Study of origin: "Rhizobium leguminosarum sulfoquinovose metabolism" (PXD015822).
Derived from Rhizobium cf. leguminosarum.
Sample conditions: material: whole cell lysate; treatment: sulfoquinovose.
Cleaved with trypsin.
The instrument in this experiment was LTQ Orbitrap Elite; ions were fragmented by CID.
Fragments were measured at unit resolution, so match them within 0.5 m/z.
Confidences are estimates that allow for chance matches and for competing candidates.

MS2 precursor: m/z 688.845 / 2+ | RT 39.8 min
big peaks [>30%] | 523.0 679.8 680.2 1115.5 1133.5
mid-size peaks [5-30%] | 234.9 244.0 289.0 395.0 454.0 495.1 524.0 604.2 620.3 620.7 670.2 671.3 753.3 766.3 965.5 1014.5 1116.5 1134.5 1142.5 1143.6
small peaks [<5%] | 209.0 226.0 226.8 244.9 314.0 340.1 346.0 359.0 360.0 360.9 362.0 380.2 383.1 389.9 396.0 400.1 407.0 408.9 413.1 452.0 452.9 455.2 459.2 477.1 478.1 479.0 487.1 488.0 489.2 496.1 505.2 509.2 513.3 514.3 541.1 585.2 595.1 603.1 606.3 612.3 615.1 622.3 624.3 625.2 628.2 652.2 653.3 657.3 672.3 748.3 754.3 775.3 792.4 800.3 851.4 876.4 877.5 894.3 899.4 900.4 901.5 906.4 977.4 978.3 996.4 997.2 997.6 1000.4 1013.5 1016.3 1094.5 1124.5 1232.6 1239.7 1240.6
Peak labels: 244.0 [y2+ +PK], 585.2 [y5+ +PED], 753.3 [y7+ +PA], 900.4 [y8+ +F], 1013.5 [y9+ +L], 1142.5 [y10+ +E], 1239.7 [y11+ +P], 620.7 [y11++], 624.3 [b5+], 792.4 [b7+ +PA], 1133.5 [b10+ +PED], 996.4 [y9-NH3+], 346.0 [b3-H2O+], 1000.4 [b9-H2O+], 1115.5 [b10-H2O+], 679.8 [precursor-H2O++], 625.2 [b5+ isotope], 754.3 [y7+ isotope], 901.5 [y8+ isotope], 997.2 [y9-NH3+ isotope], 1116.5 [b10-H2O+ isotope], 1134.5 [b10+ isotope], 1143.6 [y10+ isotope], 1240.6 [y11+ isotope]
Peptide call: HPELFPAPEDPK
How sure: 99%
Chemical formula: C64H93N15O19
Calculated monoisotopic mass: 1375.6772 Da
Intensity explained: 46%
Bonds covered: 7 of 11
Neutral mass: 1375.675 Da
Residues the ladder does not order: P6-A7, P8-D10, P11-K12